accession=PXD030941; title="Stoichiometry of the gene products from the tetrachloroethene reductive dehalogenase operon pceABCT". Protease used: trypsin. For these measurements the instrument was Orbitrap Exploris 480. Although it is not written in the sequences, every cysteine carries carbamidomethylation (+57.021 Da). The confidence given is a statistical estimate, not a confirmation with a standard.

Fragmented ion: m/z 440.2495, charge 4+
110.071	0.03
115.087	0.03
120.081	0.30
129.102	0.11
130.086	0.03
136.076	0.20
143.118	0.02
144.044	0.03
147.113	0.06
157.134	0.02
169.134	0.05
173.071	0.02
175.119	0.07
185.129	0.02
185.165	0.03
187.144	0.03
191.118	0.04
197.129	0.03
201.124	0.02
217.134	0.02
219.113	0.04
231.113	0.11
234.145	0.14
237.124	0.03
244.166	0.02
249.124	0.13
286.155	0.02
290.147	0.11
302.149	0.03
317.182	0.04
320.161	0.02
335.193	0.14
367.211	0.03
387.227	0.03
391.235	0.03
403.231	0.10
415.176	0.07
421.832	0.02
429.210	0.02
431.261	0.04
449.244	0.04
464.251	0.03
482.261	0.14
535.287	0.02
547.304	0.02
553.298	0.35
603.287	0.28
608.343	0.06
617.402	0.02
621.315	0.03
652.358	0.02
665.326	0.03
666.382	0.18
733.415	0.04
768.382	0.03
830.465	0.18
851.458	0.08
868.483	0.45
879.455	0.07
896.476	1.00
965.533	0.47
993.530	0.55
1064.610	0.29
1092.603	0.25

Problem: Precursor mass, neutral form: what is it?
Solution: With 1.00728 as the proton mass, (m/z − 1.00728) × 4 = 1756.969 Da.

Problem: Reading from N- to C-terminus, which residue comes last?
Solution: Lysine (K)

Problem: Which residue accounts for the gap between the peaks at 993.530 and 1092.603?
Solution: With a residue mass of 99.068, valine (V) matches the gap of 99.073.

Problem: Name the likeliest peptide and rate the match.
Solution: KFRPFGYPVIAFTSK
Confidence in the match: 99%

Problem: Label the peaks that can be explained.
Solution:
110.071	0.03 [?]
115.087	0.03 [?]
120.081	0.30 [Imm-F]
129.102	0.11 [y1-18]
130.086	0.03 [y1-17]
136.076	0.20 [Imm-Y]
143.118	0.02 [?]
144.044	0.03 [?]
147.113	0.06 [y1]
157.134	0.02 [internal-IA-28]
169.134	0.05 [internal-PV-28]
173.071	0.02 [?]
175.119	0.07 [?]
185.129	0.02 [internal-IA]
185.165	0.03 [?]
187.144	0.03 [?]
191.118	0.04 [internal-AF-28]
197.129	0.03 [internal-PV]
201.124	0.02 [?]
217.134	0.02 [?]
219.113	0.04 [internal-AF]
231.113	0.11 [internal-FT-18]
234.145	0.14 [y2]
237.124	0.03 [?]
244.166	0.02 [?]
249.124	0.13 [internal-FT]
286.155	0.02 [?]
290.147	0.11 [?]
302.149	0.03 [internal-PFG]
317.182	0.04 [y3-18]
320.161	0.02 [internal-AFT]
335.193	0.14 [y3]
367.211	0.03 [b6^2]
387.227	0.03 [?]
391.235	0.03 [?]
403.231	0.10 [?]
415.176	0.07 [?]
421.832	0.02 [?]
429.210	0.02 [?]
431.261	0.04 [?]
449.244	0.04 [?]
464.251	0.03 [y4-18]
482.261	0.14 [y4]
535.287	0.02 [y5-18]
547.304	0.02 [?]
553.298	0.35 [y5]
603.287	0.28 [?]
608.343	0.06 [?]
617.402	0.02 [?]
621.315	0.03 [?]
652.358	0.02 [?]
665.326	0.03 [?]
666.382	0.18 [y6]
733.415	0.04 [b6]
768.382	0.03 [?]
830.465	0.18 [?]
851.458	0.08 [?]
868.483	0.45 [a7]
879.455	0.07 [b7-17]
896.476	1.00 [b7]
965.533	0.47 [a8]
993.530	0.55 [b8]
1064.610	0.29 [a9]
1092.603	0.25 [b9]

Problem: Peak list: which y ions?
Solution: y1, y2, y3, y4, y5 and y6.

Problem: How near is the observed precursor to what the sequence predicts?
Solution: The calculated m/z is 440.2489, so the error is +1.4 ppm.

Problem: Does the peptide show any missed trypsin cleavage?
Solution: 1: after K1.